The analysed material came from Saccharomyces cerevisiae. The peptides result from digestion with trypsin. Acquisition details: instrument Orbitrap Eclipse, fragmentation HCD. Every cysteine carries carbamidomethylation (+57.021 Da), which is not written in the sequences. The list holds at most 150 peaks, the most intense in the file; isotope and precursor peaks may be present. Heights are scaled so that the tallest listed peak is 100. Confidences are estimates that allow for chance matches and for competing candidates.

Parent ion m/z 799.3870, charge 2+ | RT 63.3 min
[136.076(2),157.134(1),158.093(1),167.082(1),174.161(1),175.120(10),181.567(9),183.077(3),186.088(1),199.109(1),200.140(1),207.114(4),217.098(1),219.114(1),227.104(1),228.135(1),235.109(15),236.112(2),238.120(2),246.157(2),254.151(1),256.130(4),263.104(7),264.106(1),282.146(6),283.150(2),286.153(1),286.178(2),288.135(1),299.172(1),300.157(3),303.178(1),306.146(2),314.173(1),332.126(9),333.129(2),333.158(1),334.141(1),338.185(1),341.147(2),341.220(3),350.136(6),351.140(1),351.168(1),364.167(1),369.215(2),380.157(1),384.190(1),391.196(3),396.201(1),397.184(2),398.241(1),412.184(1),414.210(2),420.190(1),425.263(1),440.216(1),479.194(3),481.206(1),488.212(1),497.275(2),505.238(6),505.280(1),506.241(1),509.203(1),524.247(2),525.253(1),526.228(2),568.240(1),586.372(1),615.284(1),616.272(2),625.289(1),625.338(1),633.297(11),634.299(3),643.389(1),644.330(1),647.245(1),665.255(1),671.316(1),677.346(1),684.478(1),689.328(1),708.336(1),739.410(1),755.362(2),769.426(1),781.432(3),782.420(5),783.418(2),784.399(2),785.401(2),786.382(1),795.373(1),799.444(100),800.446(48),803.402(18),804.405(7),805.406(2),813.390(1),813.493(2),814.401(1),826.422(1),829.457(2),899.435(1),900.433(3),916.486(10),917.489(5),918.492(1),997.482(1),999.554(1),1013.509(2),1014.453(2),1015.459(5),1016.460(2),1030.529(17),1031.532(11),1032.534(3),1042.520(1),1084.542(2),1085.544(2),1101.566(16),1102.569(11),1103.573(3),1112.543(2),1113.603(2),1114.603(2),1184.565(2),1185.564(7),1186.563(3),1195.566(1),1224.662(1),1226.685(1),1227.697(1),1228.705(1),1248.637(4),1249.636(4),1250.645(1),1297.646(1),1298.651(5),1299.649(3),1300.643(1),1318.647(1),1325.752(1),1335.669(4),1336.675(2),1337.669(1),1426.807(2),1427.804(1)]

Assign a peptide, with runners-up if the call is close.
DFSFANLK[Acetyl]QNSER
Confidence: firm

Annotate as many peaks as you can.
158.09 is y1-NH3, 175.12 is y1, 186.09 is internal AN, 200.14 is internal NL-CO, 219.11 is internal FA, 228.14 is internal NL, 235.11 is a2, 236.11 is a2 isotope, 263.10 is b2, 264.11 is b2 isotope, 286.15 is y2-H2O, 288.14 is internal SFA-H2O, 299.17 is internal K[Acetyl]Q, 306.15 is internal SFA, 332.13 is b3-H2O, 333.13 is b3-H2O isotope, 333.16 is internal FAN, 350.14 is b3, 351.14 is b3 isotope, 391.20 is y3, 398.24 is internal NLK[Acetyl], 420.19 is internal SFAN, 479.19 is b4-H2O, 488.21 is y4-NH3, 505.24 is y4, 506.24 is y4 isotope, 568.24 is b5, 615.28 is y5-H2O, 616.27 is y5-NH3, 633.30 is y5, 634.30 is y5 isotope, 665.26 is b6-NH3, 786.38 is y6-NH3, 795.37 is b7, 803.40 is y6, 804.41 is y6 isotope, 805.41 is y6 2nd isotope, 916.49 is y7, 917.49 is y7 isotope, 918.49 is y7 2nd isotope, 1013.51 is y8-NH3, 1030.53 is y8, 1031.53 is y8 isotope, 1032.53 is y8 2nd isotope, 1084.54 is y9-NH3, 1085.54 is y9-NH3 isotope, 1101.57 is y9, 1102.57 is y9 isotope, 1103.57 is y9 2nd isotope, 1248.64 is y10, 1249.64 is y10 isotope, 1250.65 is y10 2nd isotope, 1318.65 is y11-NH3, 1335.67 is y11, 1336.68 is y11 isotope, 1337.67 is y11 2nd isotope

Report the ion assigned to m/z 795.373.
Identity of m/z 795.373: b7 - the first 7 residues (DFSFANL), charge 1+.

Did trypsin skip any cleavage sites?
Missed sites: 0.